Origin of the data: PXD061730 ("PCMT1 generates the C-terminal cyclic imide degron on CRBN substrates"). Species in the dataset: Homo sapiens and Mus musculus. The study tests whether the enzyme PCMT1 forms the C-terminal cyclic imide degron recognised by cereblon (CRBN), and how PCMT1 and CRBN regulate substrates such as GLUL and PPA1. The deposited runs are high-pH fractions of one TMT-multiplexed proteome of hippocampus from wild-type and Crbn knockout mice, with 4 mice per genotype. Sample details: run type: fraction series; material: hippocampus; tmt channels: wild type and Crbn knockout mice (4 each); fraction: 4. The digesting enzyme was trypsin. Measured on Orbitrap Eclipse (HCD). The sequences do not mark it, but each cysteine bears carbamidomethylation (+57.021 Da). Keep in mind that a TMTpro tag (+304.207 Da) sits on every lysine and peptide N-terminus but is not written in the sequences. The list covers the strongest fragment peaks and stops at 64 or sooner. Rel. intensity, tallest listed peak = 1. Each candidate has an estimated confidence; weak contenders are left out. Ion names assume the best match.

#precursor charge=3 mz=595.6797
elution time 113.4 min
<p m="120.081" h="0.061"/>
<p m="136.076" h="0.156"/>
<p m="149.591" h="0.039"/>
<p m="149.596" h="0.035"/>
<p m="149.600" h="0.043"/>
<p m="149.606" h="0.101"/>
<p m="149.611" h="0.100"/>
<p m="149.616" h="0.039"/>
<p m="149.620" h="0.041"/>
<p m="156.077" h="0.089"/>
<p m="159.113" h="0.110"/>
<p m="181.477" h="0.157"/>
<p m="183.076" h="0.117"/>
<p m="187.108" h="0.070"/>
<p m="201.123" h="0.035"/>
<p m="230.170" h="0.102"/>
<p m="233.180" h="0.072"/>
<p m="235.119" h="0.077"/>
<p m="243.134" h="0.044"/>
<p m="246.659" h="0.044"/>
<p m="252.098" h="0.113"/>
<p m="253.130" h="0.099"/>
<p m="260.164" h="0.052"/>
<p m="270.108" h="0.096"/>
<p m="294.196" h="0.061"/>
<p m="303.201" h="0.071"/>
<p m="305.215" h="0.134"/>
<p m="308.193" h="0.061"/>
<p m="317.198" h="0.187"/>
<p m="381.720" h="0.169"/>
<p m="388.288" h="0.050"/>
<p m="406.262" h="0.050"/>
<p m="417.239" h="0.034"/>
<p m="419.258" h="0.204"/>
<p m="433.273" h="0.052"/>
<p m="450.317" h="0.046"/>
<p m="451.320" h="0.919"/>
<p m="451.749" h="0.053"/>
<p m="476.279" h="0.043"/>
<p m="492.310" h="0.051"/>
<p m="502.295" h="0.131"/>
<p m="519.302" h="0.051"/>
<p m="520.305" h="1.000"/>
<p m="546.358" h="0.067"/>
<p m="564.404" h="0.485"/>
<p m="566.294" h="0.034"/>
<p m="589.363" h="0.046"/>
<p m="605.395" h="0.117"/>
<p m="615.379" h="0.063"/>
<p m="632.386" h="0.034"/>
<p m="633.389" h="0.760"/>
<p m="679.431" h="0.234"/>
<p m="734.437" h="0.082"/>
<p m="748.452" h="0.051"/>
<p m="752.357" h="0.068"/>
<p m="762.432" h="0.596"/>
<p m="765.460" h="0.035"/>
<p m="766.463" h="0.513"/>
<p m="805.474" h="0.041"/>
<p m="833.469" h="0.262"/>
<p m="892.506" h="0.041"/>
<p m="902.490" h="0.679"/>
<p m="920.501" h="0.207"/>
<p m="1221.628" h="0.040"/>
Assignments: int(SV-CO) = 159.113 | int(SV) = 187.108 | int(LE) = 243.134 | whole tag = 305.215 | b1 = 419.258 | y5^2 = 433.273 | y1 = 451.320 | a2 = 492.310 | b2-H2O = 502.295 | b2 = 520.305 | y2 = 564.404 | a3 = 605.395 | b3-H2O = 615.379 | b3 = 633.389 | y3 = 679.431 | a4 = 734.437 | y4-H2O = 748.452 | b4 = 762.432 | y4 = 766.463 | a5 = 805.474 | b5 = 833.469 | a6 = 892.506 | b6-H2O = 902.490 | b6 = 920.501 | b9 = 1221.628
Peptide call: NTLEASVSDLK - 99%
Molecular formula: C65[13C]14H135N15[15N]4O26
Monoisotopic mass: 1784.0177 Da
Precursor mass error: -0.2 ppm
Share of listed intensity explained: 71%
Measured neutral mass: 1784.017 Da